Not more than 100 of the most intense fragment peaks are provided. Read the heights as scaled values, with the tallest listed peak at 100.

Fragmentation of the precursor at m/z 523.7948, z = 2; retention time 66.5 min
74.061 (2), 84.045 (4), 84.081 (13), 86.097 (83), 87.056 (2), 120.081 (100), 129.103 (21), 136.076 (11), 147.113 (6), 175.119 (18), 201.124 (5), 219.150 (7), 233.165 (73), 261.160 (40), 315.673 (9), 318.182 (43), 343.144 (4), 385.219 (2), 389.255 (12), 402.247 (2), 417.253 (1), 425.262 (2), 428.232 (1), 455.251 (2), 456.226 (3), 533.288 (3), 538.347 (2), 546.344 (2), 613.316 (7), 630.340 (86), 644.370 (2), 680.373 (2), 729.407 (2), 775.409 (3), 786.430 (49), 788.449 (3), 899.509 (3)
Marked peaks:
- Imm-F, 120.08
- y5, 630.34
- Imm-L/I, 86.10
- a2, 233.17
- y7, 786.43
- b3, 318.18
- b2, 261.16
- y1, 175.12
- a4, 389.26
- y5²⁺, 315.67
- y5-NH3, 613.32
- int(PMN), 343.14
- y8, 899.51
- int(PMNL), 456.23
- y4, 533.29
- y6, 729.41
- y3-NH3, 385.22
- Imm-N, 87.06
- y3, 402.25
- b4, 417.25
Peptide candidates:
#1 FLGVPMNLR (prob. 0.99)
Modified residues: none
Elemental formula: C48H79N13O11S
Mass error: +0.7 ppm
Backbone bonds with an ion: 7 of 8
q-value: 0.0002
Measured neutral mass: 1045.575 Da
Order not fixed by the main ion series: N7-L8

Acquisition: Sampled organism(s): Mus musculus. Sample conditions: material: nuclear extract; extract: GFP-trap immunoprecipitate. For digestion, trypsin was used. Run on Q Exactive HF-X, fragmented with HCD.